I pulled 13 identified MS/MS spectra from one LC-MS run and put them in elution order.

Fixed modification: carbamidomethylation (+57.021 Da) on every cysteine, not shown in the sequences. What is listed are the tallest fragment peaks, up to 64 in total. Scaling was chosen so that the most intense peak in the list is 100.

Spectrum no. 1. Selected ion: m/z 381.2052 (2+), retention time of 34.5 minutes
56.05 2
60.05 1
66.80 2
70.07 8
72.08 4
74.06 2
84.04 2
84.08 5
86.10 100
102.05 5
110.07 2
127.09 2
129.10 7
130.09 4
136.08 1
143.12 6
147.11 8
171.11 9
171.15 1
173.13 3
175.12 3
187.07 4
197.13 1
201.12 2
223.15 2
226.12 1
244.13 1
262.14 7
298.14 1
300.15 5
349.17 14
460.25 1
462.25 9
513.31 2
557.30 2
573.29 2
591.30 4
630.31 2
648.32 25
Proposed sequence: LGELSDK
Match confidence: 0.99
Also possible: none close
Calculated mass: 760.3967 Da
Observed mass: 760.396 Da
Order taken from the database: none
Labelled peaks: 147.11 -> y1, 262.14 -> y2, 349.17 -> y3, 462.25 -> y4, 591.30 -> y5, 648.32 -> y6, 171.11 -> b2, 300.15 -> b3, 129.10 -> y1-H2O, 130.09 -> y1-NH3, 244.13 -> y2-H2O, 573.29 -> y5-H2O, 630.31 -> y6-H2O, 143.12 -> a2, 173.13 -> int. LS-CO, 187.07 -> int. GE, 201.12 -> int. LS, 60.05 -> imm(S), 84.04 -> imm(E-H2O), 84.08 -> imm(K-NH3), 86.10 -> imm(L/I), 102.05 -> imm(E)

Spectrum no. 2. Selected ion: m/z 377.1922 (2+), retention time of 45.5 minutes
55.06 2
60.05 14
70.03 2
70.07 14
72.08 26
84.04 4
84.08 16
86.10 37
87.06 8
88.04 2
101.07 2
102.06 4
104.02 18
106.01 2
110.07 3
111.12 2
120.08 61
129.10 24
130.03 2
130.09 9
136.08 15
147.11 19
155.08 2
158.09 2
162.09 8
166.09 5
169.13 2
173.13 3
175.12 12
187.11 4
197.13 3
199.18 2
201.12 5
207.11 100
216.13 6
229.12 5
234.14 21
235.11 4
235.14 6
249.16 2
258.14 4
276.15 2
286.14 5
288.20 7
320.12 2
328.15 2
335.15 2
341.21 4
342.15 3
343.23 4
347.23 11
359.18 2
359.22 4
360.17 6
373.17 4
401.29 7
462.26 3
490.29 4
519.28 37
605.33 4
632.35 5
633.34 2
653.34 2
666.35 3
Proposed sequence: SFGDLSK
Match confidence: 0.99
Also possible: none close
Calculated mass: 752.3705 Da
Observed mass: 752.370 Da
Order taken from the database: none
Labelled peaks: 147.11 -> y1, 234.14 -> y2, 347.23 -> y3, 462.26 -> y4, 519.28 -> y5, 666.35 -> y6, 235.11 -> b2, 129.10 -> y1-H2O, 130.09 -> y1-NH3, 216.13 -> y2-H2O, 60.05 -> a1, 207.11 -> a2, 173.13 -> int. LS-CO, 201.12 -> int. LS, 229.12 -> int. DL, 286.14 -> int. GDL, 320.12 -> int. FGD, 373.17 -> int. GDLS, 84.08 -> imm(K-NH3), 86.10 -> imm(L/I), 88.04 -> imm(D), 120.08 -> imm(F)

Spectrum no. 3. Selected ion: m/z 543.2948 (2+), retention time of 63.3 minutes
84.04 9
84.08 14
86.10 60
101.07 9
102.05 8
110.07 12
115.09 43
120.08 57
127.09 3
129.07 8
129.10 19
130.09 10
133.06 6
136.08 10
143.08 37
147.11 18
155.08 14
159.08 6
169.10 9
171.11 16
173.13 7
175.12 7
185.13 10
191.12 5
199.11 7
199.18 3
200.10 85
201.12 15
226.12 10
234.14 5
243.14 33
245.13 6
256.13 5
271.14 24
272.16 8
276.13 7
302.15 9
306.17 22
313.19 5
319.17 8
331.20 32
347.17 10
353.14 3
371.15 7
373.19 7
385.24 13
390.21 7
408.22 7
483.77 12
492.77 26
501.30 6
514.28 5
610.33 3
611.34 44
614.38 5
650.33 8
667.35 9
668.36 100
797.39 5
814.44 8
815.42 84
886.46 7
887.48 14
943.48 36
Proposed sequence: TPGTDLGLPSK
Match confidence: 0.99
Also possible: none close
Calculated mass: 1084.5764 Da
Observed mass: 1084.575 Da
Order taken from the database: T4-D5, G7-L8
Labelled peaks: 147.11 -> y1, 234.14 -> y2, 331.20 -> y3, 501.30 -> y5, 614.38 -> y6, 887.48 -> y9, 492.77 -> y10^2, 199.11 -> b2, 256.13 -> b3, 129.10 -> y1-H2O, 130.09 -> y1-NH3, 313.19 -> y3-H2O, 483.77 -> y10-H2O^2, 171.11 -> a2, 84.08 -> imm(K-NH3), 86.10 -> imm(L/I)

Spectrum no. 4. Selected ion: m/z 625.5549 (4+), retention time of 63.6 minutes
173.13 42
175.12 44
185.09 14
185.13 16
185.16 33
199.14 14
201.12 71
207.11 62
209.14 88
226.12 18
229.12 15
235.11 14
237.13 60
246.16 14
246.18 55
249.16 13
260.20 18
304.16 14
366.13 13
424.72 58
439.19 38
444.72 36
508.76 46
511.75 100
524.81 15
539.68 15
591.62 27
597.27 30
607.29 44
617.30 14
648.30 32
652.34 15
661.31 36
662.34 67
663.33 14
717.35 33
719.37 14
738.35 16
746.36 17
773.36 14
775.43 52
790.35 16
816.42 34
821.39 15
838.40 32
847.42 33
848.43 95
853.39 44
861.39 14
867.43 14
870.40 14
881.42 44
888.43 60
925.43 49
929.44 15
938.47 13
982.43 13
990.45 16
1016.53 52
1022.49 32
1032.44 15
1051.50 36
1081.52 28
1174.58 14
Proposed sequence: HVSDWLDETNKGTKPEGETEVK
Match confidence: 0.90
Also possible: none close
Calculated mass: 2498.1925 Da
Observed mass: 2498.190 Da
Order taken from the database: H1-V2, S3-D4, W5-L6, T9-K11, G12-T13, P15-E16, G17-E20, V21-K22
Labelled peaks: 246.18 -> y2, 662.34 -> y6, 888.43 -> y8, 444.72 -> y8^2, 1016.53 -> y9, 508.76 -> y9^2, 1174.58 -> y11, 881.42 -> y16^2, 237.13 -> b2, 439.19 -> b4, 738.35 -> b6, 853.39 -> b7, 982.43 -> b8, 773.36 -> y7-H2O, 870.40 -> y8-H2O, 929.44 -> y17-NH3^2, 1022.49 -> y18-NH3^2, 209.14 -> a2

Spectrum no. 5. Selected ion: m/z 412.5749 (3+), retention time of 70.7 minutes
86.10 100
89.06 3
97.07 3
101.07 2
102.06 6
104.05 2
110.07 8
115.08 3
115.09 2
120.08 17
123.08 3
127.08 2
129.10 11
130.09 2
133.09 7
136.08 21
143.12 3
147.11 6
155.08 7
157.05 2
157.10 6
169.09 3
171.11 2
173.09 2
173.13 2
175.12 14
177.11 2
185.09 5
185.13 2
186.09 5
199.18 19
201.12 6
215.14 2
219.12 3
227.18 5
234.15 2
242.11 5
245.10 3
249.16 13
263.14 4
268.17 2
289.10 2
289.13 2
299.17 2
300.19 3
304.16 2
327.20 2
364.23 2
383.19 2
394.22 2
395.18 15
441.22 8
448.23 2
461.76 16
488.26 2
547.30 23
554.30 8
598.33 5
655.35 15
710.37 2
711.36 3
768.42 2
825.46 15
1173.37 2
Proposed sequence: ILSPGLTIHER
Match confidence: 0.99
Also possible: none close
Calculated mass: 1234.7034 Da
Observed mass: 1234.703 Da
Order taken from the database: none
Labelled peaks: 175.12 -> y1, 304.16 -> y2, 441.22 -> y3, 554.30 -> y4, 655.35 -> y5, 768.42 -> y6, 825.46 -> y7, 461.76 -> y8^2, 227.18 -> b2, 199.18 -> a2, 143.12 -> int. GL-CO, 155.08 -> int. PG, 157.10 -> int. SP-CO, 171.11 -> int. GL, 173.13 -> int. LS-CO, 185.09 -> int. SP, 201.12 -> int. LS, 215.14 -> int. LT, 242.11 -> int. SPG, 268.17 -> int. PGL, 86.10 -> imm(L/I), 102.06 -> imm(E), 110.07 -> imm(H)

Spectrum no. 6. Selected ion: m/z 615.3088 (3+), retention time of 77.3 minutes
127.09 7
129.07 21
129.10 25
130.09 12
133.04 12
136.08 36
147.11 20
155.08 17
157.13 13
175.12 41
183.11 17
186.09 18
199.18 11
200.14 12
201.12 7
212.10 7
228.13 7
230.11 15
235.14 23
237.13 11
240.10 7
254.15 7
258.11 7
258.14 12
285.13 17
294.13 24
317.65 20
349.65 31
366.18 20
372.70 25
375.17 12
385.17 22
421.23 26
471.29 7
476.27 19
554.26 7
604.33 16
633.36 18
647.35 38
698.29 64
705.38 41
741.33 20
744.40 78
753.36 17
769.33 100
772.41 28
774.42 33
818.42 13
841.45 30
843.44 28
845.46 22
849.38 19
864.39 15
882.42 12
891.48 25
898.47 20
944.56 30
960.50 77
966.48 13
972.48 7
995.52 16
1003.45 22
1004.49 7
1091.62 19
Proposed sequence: GPLSHNQDPGPPPEVFR
Match confidence: 0.90
Also possible: none close
Calculated mass: 1842.9013 Da
Observed mass: 1842.905 Da
Order taken from the database: G1-P2, L3-D8, P13-F16
Labelled peaks: 175.12 -> y1, 647.35 -> y5, 744.40 -> y6, 372.70 -> y6^2, 841.45 -> y7, 421.23 -> y7^2, 898.47 -> y8, 995.52 -> y9, 155.08 -> b2, 849.38 -> b8, 1003.45 -> b10, 753.36 -> b15-NH3^2, 127.09 -> a2

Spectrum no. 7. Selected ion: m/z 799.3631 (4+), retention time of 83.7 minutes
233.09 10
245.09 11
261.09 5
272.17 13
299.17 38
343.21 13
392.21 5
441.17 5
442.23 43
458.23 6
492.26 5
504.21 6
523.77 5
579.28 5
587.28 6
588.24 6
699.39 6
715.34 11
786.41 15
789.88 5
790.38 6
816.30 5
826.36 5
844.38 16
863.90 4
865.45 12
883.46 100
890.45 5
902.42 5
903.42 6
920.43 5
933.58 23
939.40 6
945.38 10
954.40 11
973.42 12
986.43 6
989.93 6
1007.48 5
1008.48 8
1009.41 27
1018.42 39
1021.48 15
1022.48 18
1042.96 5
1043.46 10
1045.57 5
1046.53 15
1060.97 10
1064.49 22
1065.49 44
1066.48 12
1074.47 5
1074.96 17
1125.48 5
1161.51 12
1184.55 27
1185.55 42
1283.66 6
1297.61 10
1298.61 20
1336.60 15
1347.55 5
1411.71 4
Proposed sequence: TSDHFSSM[Oxidation]GSIDSLDHSSQLYPSGHLSSAK
Match confidence: 0.90
Also possible: none close
Calculated mass: 3193.4258 Da
Observed mass: 3193.423 Da
Order taken from the database: T1-H4, S6-S18, G24-L26, S27-K30
Labelled peaks: 392.21 -> y4, 699.39 -> y7, 786.41 -> y8, 883.46 -> y9, 442.23 -> y9^2, 1046.53 -> y10, 523.77 -> y10^2, 441.17 -> b4, 588.24 -> b5, 954.40 -> b18^2, 1018.42 -> b19^2, 1074.96 -> b20^2, 865.45 -> y9-H2O, 945.38 -> b18-H2O^2, 1009.41 -> b19-H2O^2, 492.26 -> int. PSGHL

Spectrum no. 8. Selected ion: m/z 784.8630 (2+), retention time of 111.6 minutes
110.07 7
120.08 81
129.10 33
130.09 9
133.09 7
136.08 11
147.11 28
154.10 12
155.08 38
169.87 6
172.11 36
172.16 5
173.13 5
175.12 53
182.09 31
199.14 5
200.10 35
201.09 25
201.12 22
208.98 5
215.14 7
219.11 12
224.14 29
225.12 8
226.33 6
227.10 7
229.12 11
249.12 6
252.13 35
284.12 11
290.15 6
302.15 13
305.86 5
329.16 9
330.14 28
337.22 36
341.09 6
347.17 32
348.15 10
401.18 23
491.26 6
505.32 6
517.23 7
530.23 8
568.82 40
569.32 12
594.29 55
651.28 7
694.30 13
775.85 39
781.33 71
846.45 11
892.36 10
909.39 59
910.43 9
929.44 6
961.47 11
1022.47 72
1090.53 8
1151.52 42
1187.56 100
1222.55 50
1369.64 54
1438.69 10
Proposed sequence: QAFAELQSCLMDR
Match confidence: 0.99
Also possible: none close
Calculated mass: 1567.7123 Da
Observed mass: 1567.711 Da
Order taken from the database: Q1-A2, C9-M11
Labelled peaks: 175.12 -> y1, 290.15 -> y2, 694.30 -> y5, 781.33 -> y6, 909.39 -> y7, 1022.47 -> y8, 1151.52 -> y9, 1222.55 -> y10, 200.10 -> b2, 347.17 -> b3, 892.36 -> y7-NH3, 182.09 -> b2-H2O, 329.16 -> b3-H2O, 330.14 -> b3-NH3, 401.18 -> b4-NH3, 530.23 -> b5-NH3, 172.11 -> a2, 775.85 -> precursor-H2O^2, 201.09 -> int. AE, 219.11 -> int. AF, 348.15 -> int. FAE, 120.08 -> imm(F)

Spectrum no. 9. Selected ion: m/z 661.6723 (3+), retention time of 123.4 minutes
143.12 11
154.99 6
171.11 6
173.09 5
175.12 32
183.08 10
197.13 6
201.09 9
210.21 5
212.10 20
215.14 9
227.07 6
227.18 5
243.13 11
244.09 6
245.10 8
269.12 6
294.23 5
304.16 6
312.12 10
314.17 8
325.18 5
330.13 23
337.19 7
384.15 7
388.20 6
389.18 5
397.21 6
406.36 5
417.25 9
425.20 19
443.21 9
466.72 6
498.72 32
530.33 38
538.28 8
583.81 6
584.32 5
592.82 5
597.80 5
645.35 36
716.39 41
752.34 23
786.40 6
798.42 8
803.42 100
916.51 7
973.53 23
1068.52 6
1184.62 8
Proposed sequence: EAELLQDPNGLSADIIER
Match confidence: 0.99
Also possible: none close
Calculated mass: 1981.9956 Da
Observed mass: 1981.995 Da
Order taken from the database: E1-A2, L5-D7, P8-N9
Labelled peaks: 175.12 -> y1, 304.16 -> y2, 417.25 -> y3, 530.33 -> y4, 645.35 -> y5, 716.39 -> y6, 803.42 -> y7, 916.51 -> y8, 973.53 -> y9, 1184.62 -> y11, 592.82 -> y11^2, 201.09 -> b2, 330.13 -> b3, 443.21 -> b4, 786.40 -> y7-NH3, 583.81 -> y11-H2O^2, 183.08 -> b2-H2O, 312.12 -> b3-H2O, 425.20 -> b4-H2O, 538.28 -> b5-H2O, 173.09 -> a2, 143.12 -> int. GL-CO, 171.11 -> int. GL, 212.10 -> int. PN, 215.14 -> int. EL-CO, 227.18 -> int. LL, 243.13 -> int. EL, 244.09 -> int. QD, 269.12 -> int. PNG, 384.15 -> int. DPNG

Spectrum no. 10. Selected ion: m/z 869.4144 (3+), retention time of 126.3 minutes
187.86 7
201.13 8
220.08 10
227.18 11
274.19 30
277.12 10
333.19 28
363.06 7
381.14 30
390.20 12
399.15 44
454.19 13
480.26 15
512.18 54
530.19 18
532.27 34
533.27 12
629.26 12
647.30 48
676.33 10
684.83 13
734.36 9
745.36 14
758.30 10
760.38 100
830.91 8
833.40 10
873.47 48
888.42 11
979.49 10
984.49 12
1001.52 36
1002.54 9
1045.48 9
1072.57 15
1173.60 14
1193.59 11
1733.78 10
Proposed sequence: [Gln->pyro-Glu]-QGETMVEKPYSEATAQLIDEEVR
Match confidence: 0.99
Also possible: none close
Calculated mass: 2605.2218 Da
Observed mass: 2605.221 Da
Order taken from the database: Q1-T4, K8-A13, V22-R23
Labelled peaks: 274.19 -> y2, 532.27 -> y4, 647.30 -> y5, 760.38 -> y6, 873.47 -> y7, 1001.52 -> y8, 1072.57 -> y9, 1173.60 -> y10, 399.15 -> b4, 530.19 -> b5, 629.26 -> b6, 758.30 -> b7, 1733.78 -> b16, 984.49 -> y8-NH3, 381.14 -> b4-H2O, 512.18 -> b5-H2O, 227.18 -> int. LI

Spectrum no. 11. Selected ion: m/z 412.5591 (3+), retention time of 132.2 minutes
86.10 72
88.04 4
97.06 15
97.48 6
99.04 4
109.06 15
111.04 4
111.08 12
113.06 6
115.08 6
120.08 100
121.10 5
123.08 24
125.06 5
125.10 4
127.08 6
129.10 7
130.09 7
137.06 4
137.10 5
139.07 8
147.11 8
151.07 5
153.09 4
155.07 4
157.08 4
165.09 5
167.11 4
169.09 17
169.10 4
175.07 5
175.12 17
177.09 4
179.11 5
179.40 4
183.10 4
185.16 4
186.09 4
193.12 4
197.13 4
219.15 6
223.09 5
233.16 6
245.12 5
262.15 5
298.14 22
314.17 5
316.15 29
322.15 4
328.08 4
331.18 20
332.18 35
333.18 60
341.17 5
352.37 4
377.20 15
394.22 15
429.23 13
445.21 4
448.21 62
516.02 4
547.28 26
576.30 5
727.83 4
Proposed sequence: DSLIFLVDASR
Match confidence: 0.99
Also possible: none close
Calculated mass: 1234.6558 Da
Observed mass: 1234.655 Da
Order taken from the database: D1-L3
Labelled peaks: 175.12 -> y1, 262.15 -> y2, 333.18 -> y3, 448.21 -> y4, 547.28 -> y5, 316.15 -> b3, 429.23 -> b4, 576.30 -> b5, 245.12 -> y2-NH3, 298.14 -> b3-H2O, 88.04 -> a1, 175.07 -> a2, 86.10 -> imm(L/I), 120.08 -> imm(F)

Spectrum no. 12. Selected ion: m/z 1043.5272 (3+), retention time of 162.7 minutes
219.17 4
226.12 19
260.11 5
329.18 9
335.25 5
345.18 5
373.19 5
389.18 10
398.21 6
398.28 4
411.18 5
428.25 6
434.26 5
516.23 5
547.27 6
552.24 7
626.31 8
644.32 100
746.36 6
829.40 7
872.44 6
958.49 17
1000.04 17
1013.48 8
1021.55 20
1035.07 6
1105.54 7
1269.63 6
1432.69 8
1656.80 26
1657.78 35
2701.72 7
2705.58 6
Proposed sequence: VASAVSPELFMQLVPQYYFSNLPPSESK
Match confidence: 0.90
Also possible: none close
Calculated mass: 3127.5576 Da
Observed mass: 3127.560 Da
Order taken from the database: V1-A4, S6-V14, P15-Y18, S20-L22, P24-K28
Labelled peaks: 547.27 -> y5, 644.32 -> y6, 958.49 -> y9, 1105.54 -> y10, 1656.80 -> y14, 329.18 -> b4, 428.25 -> b5, 345.18 -> y3-H2O, 626.31 -> y6-H2O, 226.12 -> int. PQ, 260.11 -> int. MQ, 373.19 -> int. MQL, 389.18 -> int. PQY, 552.24 -> int. PQYY

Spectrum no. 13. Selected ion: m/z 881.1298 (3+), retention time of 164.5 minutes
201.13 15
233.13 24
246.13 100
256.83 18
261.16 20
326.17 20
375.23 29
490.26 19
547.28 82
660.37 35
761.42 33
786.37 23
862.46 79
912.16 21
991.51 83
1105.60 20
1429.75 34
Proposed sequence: CLPLSVDLLNSPDLLETTIGDVTR
Match confidence: 0.90
Also possible: none close
Calculated mass: 2640.3680 Da
Observed mass: 2640.368 Da
Order taken from the database: C1-S11, P12-L15, V22-R24
Labelled peaks: 375.23 -> y3, 490.26 -> y4, 547.28 -> y5, 660.37 -> y6, 761.42 -> y7, 862.46 -> y8, 991.51 -> y9, 1429.75 -> y13, 246.13 -> a2, 326.17 -> int. PDL

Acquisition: Biological source: Mus musculus. Experimental condition: strain: Pkd1 flox/flox; Pax8rtTA; TetOCre; material: primary kidney cell culture; extract: anti-Anks3 immunoprecipitate, 75 kDa gel band. The digest was prepared with trypsin. Measured on Q Exactive Plus.